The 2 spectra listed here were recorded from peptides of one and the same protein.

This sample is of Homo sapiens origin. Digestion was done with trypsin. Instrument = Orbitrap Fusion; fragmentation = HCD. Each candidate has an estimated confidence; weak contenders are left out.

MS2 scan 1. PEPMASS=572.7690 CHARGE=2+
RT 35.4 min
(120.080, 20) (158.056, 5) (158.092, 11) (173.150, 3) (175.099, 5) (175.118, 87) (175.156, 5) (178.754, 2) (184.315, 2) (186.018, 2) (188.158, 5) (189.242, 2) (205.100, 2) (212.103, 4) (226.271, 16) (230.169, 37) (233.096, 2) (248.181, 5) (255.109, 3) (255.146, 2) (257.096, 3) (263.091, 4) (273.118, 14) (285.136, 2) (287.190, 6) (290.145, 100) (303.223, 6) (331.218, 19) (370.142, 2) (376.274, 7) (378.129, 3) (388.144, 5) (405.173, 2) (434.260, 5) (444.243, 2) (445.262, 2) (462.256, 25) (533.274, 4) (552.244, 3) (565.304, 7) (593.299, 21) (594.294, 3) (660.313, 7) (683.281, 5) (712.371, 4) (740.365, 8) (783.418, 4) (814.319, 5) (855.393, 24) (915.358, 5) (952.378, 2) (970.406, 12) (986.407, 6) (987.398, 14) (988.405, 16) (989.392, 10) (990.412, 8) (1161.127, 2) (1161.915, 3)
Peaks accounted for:
- 120.080: Imm-F
- 158.092: y1-NH3
- 175.118: y1
- 230.169: cleaved tag
- 273.118: y2-NH3
- 290.145: y2
- 303.223: a1
- 331.218: b1
- 378.129: int. FDD
- 388.144: y3-NH3
- 405.173: y3
- 434.260: a2
- 444.243: b2-H2O
- 462.256: b2
- 552.244: y4
- 565.304: a3
- 593.299: b3
- 683.281: y5
- 712.371: a4
- 740.365: b4
- 814.319: y6
- 855.393: b5
Best candidate: [TMT6plex]-TMMFDDR (99%)

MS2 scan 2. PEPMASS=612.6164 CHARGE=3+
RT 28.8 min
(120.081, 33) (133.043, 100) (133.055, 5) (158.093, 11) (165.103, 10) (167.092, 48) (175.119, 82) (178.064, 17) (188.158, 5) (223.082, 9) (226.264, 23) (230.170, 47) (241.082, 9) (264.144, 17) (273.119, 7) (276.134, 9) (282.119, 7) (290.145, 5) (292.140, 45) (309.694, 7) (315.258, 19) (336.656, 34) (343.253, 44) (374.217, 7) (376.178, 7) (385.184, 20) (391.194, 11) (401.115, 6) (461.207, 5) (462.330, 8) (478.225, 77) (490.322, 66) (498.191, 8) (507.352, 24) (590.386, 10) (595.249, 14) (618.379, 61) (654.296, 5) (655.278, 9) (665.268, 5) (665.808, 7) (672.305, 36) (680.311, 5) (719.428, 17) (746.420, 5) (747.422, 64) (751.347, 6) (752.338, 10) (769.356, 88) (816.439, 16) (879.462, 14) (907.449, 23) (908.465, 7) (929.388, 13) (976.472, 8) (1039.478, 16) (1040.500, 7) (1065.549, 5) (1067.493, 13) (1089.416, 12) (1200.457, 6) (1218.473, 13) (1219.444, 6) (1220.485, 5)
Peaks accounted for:
- 120.081: Imm-F
- 133.043: Imm-C(cam)
- 158.093: y1-NH3
- 175.119: y1
- 230.170: cleaved tag
- 264.144: int. PH[Carbamidomethyl]-CO
- 273.119: y2-NH3
- 276.134: int. FQ
- 282.119: int. H[Carbamidomethyl]S
- 290.145: y2
- 292.140: int. PH[Carbamidomethyl]
- 315.258: a1
- 336.656: y5++
- 343.253: b1
- 376.178: y6-H2O++
- 385.184: y6++
- 391.194: y3
- 462.330: a2
- 478.225: y4
- 490.322: b2
- 498.191: int. H[Carbamidomethyl]STD
- 590.386: a3
- 595.249: int. PH[Carbamidomethyl]STD
- 618.379: b3
- 654.296: y5-H2O
- 655.278: y5-NH3
- 672.305: y5
- 719.428: a4
- 747.422: b4
- 751.347: y6-H2O
- 752.338: y6-NH3
- 769.356: y6
- 879.462: a5
- 907.449: b5
- 929.388: y7
- 1089.416: y8
- 1200.457: y9-H2O
Best candidate: [TMT6plex]-LFQEC[Carbamidomethyl]C[Carbamidomethyl]PH[Carbamidomethyl]STDR (90%)

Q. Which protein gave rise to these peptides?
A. Heterogeneous nuclear ribonucleoprotein K (HNRNPK, P61978).

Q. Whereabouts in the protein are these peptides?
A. LFQECCPHSTDR (180-191), TMMFDDR (240-246).

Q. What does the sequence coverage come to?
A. The peptides cover 19 of the 463 residues, i.e. 4%.